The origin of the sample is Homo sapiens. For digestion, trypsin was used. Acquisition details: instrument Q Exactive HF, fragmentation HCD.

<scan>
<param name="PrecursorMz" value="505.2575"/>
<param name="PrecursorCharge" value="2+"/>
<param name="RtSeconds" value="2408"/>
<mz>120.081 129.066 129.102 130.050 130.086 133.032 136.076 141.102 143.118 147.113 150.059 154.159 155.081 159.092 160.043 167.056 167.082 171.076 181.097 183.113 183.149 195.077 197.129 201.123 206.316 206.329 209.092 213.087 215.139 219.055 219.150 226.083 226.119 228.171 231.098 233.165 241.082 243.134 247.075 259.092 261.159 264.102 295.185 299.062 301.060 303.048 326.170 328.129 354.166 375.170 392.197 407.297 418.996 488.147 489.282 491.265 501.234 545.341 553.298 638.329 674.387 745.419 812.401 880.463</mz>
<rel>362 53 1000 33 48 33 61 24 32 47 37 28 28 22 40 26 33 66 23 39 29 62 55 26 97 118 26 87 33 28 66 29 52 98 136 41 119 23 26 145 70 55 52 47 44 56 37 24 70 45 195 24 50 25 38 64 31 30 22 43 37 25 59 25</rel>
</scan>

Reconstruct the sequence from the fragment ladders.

The precursor has m/z 505.2575 and charge 2+, which gives a neutral mass of 1008.500 Da.

Stepping through the y ions from the C-terminus, beginning from water plus a proton (19.018):
y1 150.059: +131.041 = M
y2 264.102: +114.043 = N
y3 392.197: +128.095 = K
y4 491.265: +99.068 = V
y5 638.329: +147.064 = F
y7 880.463: +242.134 = a gap (could be E + L/I, or K + N, in either order)
What is left from the last y ion to MH+: 129.04 = E

Putting the steps together: E[242.134]FVKNM. This is not a full sequence.

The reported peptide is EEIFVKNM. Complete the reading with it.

242.134: EI, 242.127 by calculation
Its calculated mass is 1008.495 Da, and the precursor gives 1008.500.

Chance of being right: 99%
Fragment ions: 120.081 -> immonium F, 150.059 -> y1, 231.098 -> a2, 241.082 -> b2-H2O, 247.075 -> y2-NH3, 259.092 -> b2, 264.102 -> y2, 354.166 -> b3-H2O, 375.170 -> y3-NH3, 392.197 -> y3, 489.282 -> internal-FVKN, 491.265 -> y4, 501.234 -> b4-H2O, 638.329 -> y5, 880.463 -> y7